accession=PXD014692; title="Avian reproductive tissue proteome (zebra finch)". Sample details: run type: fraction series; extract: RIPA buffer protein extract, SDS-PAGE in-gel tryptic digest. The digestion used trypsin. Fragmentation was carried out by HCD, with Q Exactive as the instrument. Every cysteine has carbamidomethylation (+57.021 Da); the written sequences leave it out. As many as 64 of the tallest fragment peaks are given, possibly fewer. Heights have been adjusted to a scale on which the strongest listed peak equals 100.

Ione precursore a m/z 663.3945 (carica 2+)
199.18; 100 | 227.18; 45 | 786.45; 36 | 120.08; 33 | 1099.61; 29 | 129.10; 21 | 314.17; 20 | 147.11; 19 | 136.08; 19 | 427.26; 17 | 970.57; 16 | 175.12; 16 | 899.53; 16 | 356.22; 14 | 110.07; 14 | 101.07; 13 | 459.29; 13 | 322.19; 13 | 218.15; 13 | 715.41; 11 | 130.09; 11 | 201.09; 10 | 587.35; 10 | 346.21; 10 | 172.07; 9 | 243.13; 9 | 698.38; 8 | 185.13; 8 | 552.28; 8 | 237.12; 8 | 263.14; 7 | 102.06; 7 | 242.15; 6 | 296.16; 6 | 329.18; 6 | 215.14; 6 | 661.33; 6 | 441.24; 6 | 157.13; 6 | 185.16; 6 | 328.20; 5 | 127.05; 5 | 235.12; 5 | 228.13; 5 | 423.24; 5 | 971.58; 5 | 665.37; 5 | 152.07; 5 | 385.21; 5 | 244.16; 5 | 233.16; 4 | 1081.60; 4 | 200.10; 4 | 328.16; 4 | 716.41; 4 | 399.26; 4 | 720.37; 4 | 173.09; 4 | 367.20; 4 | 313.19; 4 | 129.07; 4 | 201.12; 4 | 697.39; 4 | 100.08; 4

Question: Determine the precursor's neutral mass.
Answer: Mass (neutral) 1324.774 Da, computed as (m/z − 1.00728) × 2.

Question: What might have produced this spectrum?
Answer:
- LIEALAQQLQAK (confidence 99%)

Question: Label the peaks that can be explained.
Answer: {"y1": 147.11, "y2": 218.15, "y3": 346.21, "y4": 459.29, "y5": 587.35, "y6": 715.41, "y7": 786.45, "y8": 899.53, "y9": 970.57, "y10": 1099.61, "b2": 227.18, "b3": 356.22, "b4": 427.26, "y1-18": 129.10, "y1-17": 130.09, "y2-17": 201.12, "y3-18": 328.20, "y3-17": 329.18, "y6-17": 698.38, "y10-18": 1081.60, "a2": 199.18, "a4": 399.26, "internal AL-28": 157.13, "internal EA-28": 173.09, "internal AL": 185.13, "internal AQ": 200.10, "internal EA": 201.09, "internal IE-28": 215.14, "internal QL": 242.15, "internal IE": 243.13, "internal IEA-18": 296.16, "internal LAQ": 313.19, "internal IEA": 314.17, "internal AQQ": 328.16, "internal EALA": 385.21, "internal LAQQ": 441.24, "immonium Q": 101.07, "immonium E": 102.06}

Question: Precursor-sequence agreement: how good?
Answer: Theory gives m/z 663.3930; the error is then +2.3 ppm.

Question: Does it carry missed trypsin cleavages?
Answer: The peptide contains none.

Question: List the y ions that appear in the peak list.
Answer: y1, y2, y3, y4, y5, y6, y7, y8, y9 and y10.

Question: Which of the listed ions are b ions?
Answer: b2, b3 and b4.